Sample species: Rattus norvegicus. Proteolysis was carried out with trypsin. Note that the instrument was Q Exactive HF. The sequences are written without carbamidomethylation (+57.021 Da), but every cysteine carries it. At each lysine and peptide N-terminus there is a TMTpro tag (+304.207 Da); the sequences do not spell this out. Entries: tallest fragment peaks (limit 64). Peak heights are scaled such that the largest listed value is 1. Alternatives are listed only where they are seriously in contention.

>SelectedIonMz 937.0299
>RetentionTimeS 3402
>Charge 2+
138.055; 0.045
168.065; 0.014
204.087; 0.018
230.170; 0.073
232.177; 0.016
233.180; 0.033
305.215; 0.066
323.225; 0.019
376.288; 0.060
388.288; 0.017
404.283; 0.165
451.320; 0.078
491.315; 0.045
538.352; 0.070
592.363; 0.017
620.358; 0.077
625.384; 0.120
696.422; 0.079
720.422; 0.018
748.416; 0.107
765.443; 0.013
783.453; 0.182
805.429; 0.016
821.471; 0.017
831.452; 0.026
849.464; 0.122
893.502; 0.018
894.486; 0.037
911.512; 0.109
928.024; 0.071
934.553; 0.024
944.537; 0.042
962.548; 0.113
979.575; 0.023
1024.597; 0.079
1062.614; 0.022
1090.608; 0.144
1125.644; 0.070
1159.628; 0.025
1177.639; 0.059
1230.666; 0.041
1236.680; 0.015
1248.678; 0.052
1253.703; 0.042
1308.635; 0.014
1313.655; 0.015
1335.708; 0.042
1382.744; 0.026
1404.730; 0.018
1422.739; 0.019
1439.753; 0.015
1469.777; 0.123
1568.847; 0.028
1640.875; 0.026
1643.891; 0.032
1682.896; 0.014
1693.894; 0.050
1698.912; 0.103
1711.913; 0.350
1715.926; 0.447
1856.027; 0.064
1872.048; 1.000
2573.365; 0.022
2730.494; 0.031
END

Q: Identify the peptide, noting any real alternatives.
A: VSEQTLQSASSK
ID confidence: almost certain, 99%

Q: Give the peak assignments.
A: 305.22: tag ion, 376.29: a_1, 404.28: b_1, 451.32: y_1, 491.32: b_2, 538.35: y_2, 592.36: a_3, 620.36: b_3, 625.38: y_3, 696.42: y_4, 720.42: a_4, 748.42: b_4, 765.44: y_5-H2O, 783.45: y_5, 821.47: a_5, 831.45: b_5-H2O, 849.46: b_5, 893.50: y_6-H2O, 894.49: y_6-NH3, 911.51: y_6, 928.02: prec-H2O++, 934.55: a_6, 944.54: b_6-H2O, 962.55: b_6, 1024.60: y_7, 1062.61: a_7, 1090.61: b_7, 1125.64: y_8, 1159.63: b_8-H2O, 1177.64: b_8, 1230.67: b_9-H2O, 1236.68: y_9-NH3, 1248.68: b_9, 1253.70: y_9, 1335.71: b_10, 1382.74: y_10, 1404.73: b_11-H2O, 1422.74: b_11, 1469.78: y_11

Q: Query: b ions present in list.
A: b1, b2, b3, b4, b5, b6, b7, b8, b9, b10 and b11.